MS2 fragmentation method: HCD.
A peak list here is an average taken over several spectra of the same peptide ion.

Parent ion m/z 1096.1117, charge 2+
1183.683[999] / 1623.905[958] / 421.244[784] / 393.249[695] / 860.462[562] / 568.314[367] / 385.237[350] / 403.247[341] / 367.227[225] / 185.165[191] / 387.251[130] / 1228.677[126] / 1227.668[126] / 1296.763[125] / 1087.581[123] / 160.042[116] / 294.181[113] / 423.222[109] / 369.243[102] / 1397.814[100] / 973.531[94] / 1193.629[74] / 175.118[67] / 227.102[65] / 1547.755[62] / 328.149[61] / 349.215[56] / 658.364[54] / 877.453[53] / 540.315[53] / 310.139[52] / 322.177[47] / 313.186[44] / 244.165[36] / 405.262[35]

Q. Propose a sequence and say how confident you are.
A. Q(-17.03)PLVFPETLPLLPALEQFR - confident, 99%

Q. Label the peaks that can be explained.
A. {"1183.683": "y10", "1623.905": "y14", "421.244": "b4", "393.249": "a4", "860.462": "y7", "568.314": "b5", "1296.763": "y11", "294.181": "a3", "1397.814": "y12", "175.118": "y1", "227.102": "PE internal", "328.149": "PET internal", "540.315": "a5", "310.139": "PET-H2O internal", "322.177": "b3"}

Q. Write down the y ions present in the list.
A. y1, y7, y10, y11, y12 and y14.